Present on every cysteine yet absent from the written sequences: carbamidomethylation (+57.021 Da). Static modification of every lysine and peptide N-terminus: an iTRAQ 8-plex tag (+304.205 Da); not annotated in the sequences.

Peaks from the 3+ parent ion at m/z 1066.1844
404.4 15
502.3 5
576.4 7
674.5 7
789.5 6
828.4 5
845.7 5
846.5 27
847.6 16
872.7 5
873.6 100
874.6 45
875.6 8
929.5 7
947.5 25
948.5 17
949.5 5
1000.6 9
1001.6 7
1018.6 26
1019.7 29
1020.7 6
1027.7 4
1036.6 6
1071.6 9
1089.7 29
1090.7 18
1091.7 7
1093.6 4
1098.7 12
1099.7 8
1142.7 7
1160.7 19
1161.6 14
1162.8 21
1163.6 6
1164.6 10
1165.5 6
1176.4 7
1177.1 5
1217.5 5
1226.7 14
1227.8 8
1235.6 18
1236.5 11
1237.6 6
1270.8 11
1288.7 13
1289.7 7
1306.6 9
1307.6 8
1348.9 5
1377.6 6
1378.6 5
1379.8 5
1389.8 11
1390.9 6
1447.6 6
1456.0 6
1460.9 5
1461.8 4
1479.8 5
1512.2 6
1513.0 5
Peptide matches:
- VGDSPIPGAGAYADDM(ox)AGAAAATGDGDTLLR - 99%
Mods: oxidation on M16
Molecular formula: C127[13C]7H214N37[15N]O50S
Cleavages seen: 17 of 30
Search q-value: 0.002
Measured neutral mass: 3195.531 Da
Peak annotations: 502.3 = y4+, 674.5 = y6+, 789.5 = y7+, 846.5 = y8+, 947.5 = y9+, 1018.6 = y10+, 1089.7 = y11+, 1160.7 = y12+, 1288.7 = y14+, 1162.8 = y25++, 404.4 = b1+, 576.4 = b3+, 873.6 = b6+, 1027.7 = b8+, 1098.7 = b9+, 1226.7 = b11+, 1389.8 = b12+, 1460.9 = b13+, 828.4 = y8-H2O+, 929.5 = y9-H2O+, 1000.6 = y10-H2O+, 1071.6 = y11-H2O+, 1142.7 = y12-H2O+, 1270.8 = y14-H2O+, 847.6 = y8+ M+1, 874.6 = b6+ M+1, 948.5 = y9+ M+1, 1090.7 = y11+ M+1, 1099.7 = b9+ M+1, 1161.6 = y12+ M+1, 1227.8 = b11+ M+1, 1289.7 = y14+ M+1, 1390.9 = b12+ M+1, 1461.8 = b13+ M+1

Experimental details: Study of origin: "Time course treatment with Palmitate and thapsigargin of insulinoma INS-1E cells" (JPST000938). Sample origin: Rattus rattus. Digestion protease: trypsin. Instrument: LTQ Orbitrap Velos, CID. Fragments were measured at unit resolution, so match them within 0.5 m/z.